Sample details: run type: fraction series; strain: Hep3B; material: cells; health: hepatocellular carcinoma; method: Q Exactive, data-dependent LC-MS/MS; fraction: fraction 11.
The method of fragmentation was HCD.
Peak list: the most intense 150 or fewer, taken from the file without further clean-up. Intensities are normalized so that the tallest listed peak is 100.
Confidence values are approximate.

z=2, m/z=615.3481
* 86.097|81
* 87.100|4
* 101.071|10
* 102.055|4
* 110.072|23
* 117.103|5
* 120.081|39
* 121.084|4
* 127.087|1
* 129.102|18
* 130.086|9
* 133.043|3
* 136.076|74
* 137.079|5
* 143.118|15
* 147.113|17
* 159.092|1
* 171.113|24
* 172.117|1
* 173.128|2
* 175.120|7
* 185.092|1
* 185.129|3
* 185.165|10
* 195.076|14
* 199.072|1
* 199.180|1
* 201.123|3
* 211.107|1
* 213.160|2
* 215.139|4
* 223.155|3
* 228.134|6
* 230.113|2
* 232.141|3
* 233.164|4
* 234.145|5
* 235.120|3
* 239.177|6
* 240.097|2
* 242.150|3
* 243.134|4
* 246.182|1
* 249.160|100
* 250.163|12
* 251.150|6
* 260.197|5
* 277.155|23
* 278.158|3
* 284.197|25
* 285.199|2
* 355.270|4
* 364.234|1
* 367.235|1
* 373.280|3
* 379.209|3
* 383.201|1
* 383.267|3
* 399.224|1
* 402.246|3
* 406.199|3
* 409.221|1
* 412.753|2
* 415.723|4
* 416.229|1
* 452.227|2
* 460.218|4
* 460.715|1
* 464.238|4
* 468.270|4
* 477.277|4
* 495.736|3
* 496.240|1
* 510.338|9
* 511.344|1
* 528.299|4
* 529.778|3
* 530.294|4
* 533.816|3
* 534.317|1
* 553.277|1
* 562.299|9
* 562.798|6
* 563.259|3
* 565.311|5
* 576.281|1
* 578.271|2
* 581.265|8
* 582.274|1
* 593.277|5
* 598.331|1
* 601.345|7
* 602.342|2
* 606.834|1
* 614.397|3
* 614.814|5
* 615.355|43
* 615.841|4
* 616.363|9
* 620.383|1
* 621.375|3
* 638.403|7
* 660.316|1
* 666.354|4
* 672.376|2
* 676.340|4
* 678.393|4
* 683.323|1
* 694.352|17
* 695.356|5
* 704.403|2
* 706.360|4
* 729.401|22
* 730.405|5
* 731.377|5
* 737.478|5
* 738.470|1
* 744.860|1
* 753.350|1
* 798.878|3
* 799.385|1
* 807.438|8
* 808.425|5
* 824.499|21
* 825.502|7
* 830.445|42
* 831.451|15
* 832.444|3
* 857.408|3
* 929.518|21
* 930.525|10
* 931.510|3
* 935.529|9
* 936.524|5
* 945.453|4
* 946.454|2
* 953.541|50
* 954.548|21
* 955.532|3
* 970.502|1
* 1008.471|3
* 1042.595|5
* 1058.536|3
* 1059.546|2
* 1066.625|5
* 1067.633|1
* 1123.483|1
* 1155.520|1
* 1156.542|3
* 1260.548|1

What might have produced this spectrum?
YIESVQHILK
Conf.: almost certain

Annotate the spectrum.
y1	147.113
y2	260.197
y3	373.280
y4	510.338
y5	638.403
y7	824.499
y7^2+	412.753
y8	953.541
y8^2+	477.277
y9	1066.625
y9^2+	533.816
b2	277.155
b3	406.199
b7	857.408
b8	970.502
y1-H2O	129.102
y1-NH3	130.086
y3-H2O	355.270
y5-NH3	621.375
y8-H2O	935.529
y8-H2O^2+	468.270
a2	249.160
precursor-NH3^2+	606.834
int. IE-CO	215.139
int. HI-CO	223.155
int. VQ	228.134
int. IE	243.134
int. HI	251.150
int. HIL	364.234
int. QHI	379.209
int. SVQH	452.227
immonium L/I	86.097
immonium Q	101.071
immonium E	102.055
immonium H	110.072
immonium Y	136.076
immonium L/I M+1	87.100
immonium Y M+1	137.079
a2 M+1	250.163
b2 M+1	278.158
y4 M+1	511.344
y9^2+ M+1	534.317
y7 M+1	825.502
y8 M+1	954.548
y9 M+1	1067.633

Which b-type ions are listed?
b2, b3, b7 and b8.

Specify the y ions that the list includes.
y1, y2, y3, y4, y5, y7, y8 and y9.